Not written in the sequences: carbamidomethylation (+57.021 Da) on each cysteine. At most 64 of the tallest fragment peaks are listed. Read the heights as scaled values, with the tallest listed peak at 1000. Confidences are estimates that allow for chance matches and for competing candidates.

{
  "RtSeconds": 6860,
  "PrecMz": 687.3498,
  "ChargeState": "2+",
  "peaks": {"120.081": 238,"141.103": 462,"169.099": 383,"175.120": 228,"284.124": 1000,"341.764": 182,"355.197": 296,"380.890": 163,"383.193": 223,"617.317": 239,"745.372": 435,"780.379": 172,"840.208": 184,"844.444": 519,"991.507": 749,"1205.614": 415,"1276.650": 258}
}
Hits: {"PADVFVQWQQR": "high, 99%"}
Modified residues: none; Calculated monoisotopic mass: 1372.6888 Da; Mass error: -2.7 ppm; Matched intensity: 89%; Bonds covered: 8 of 10; Order taken from the database: W8-Q10
Peak identities: Imm-F 120.081; a2+ 141.103; b2+ 169.099; y1+ 175.120; b3+ 284.124; a4+ 355.197; b4+ 383.193; y4+ 617.317; y5+ 745.372; y6+ 844.444; y7+ 991.507; y9+ 1205.614; y10+ 1276.650

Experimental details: The origin of the sample is Homo sapiens. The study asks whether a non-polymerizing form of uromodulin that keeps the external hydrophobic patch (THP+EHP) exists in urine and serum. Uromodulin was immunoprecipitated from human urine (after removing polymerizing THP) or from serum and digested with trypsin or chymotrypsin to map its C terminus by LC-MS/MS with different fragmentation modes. Recorded for this sample: material: urine; method: Orbitrap Exploris 480, FAIMS 3 compensation voltages, 180 min gradient. The sample was digested using trypsin. Ion dissociation was performed by HCD.